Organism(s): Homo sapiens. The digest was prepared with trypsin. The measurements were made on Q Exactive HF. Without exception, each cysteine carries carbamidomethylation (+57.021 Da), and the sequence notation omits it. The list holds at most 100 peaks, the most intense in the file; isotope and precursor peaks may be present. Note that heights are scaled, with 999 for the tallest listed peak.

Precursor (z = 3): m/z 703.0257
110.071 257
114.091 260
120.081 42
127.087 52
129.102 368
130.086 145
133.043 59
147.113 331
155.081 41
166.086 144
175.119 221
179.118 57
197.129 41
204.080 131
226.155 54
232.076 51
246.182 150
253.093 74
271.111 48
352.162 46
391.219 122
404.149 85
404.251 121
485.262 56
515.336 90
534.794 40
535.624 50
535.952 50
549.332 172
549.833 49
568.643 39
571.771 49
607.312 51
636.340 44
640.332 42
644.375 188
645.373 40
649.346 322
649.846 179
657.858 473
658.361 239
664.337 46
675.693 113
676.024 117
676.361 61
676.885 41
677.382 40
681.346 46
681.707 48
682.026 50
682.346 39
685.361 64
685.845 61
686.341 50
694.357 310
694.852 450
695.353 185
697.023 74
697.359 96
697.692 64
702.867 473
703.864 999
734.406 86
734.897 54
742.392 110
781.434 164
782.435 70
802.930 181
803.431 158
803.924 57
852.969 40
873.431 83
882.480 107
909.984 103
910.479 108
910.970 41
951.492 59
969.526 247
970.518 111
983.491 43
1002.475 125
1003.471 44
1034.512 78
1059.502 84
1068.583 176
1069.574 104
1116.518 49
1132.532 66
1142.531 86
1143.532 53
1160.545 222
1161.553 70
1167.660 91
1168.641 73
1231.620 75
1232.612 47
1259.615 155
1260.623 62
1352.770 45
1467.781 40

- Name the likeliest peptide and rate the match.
  [Acetyl]-VM[Oxidation]DVHDGKVVSTHEQVLR - highly likely, 90%

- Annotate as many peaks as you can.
  a1 = 114.091, imm. H = 110.071, y8 = 969.526, y1 = 175.119, y5 = 644.375, y14²⁺ = 802.930, y9 = 1068.583, y6 = 781.434, y14²⁺+i = 803.431, y6²⁺ = 391.219, y16²⁺+i = 910.479, y7 = 882.480, y16²⁺ = 909.984, precursor-H2O³⁺+i = 697.359, y10 = 1167.660, y4 = 515.336, y13²⁺ = 734.406, b3 = 404.149, precursor-H2O³⁺ = 697.023, y6+i = 782.435, precursor-H2O³⁺+2i = 697.692, y8-H2O = 951.492, y8²⁺ = 485.262, b2-H2O = 271.111, DVH internal = 352.162, y12 = 1352.770, y17²⁺ = 983.491, y12²⁺ = 676.885, y9²⁺ = 534.794, y12²⁺+i = 677.382, y5+i = 645.373, y13 = 1467.781, y15³⁺ = 568.643